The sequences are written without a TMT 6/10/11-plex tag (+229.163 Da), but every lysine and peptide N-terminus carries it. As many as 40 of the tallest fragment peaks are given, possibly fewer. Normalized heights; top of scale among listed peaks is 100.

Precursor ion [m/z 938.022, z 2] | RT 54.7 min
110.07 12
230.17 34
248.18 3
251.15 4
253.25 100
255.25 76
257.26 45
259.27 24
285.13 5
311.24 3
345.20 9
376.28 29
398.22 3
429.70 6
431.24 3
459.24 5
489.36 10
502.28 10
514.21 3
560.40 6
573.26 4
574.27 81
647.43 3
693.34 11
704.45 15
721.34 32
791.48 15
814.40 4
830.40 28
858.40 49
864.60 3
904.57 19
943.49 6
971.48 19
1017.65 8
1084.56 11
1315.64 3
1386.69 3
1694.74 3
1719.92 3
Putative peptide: DNDFHLLSGSAIK
Match confidence: 0.99
Close rivals: none close
PTMs: only the fixed ones | Monoisotopic mass: 1874.0304 Da | Matched intensity: 60% | Backbone bonds with an ion: 12 of 12 | Protein's organism: Pisum sativum | Precursor neutral mass: 1874.029 Da | Order taken from the database: none
Peak assignments:
110.07 imm. H
230.17 cleaved tag
251.15 int. HL
285.13 int. FH
345.20 b1
376.28 y1
398.22 int. FHL
431.24 a2
459.24 b2
489.36 y2
514.21 int. NDFH
560.40 y3
574.27 b3
647.43 y4
693.34 a4
704.45 y5
721.34 b4
791.48 y6
830.40 a5
858.40 b5
904.57 y7
943.49 a6
971.48 b6
1017.65 y8
1084.56 b7
1315.64 b10
1386.69 b11

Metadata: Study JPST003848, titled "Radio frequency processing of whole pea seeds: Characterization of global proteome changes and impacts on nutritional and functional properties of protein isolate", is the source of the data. The sample material stems from Lathyrus oleraceus subsp. oleraceus. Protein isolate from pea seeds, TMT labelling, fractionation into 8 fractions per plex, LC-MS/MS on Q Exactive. Conditions of this sample: material: seed protein isolate. Peptides were generated by digestion with trypsin. The spectra were recorded on Q Exactive.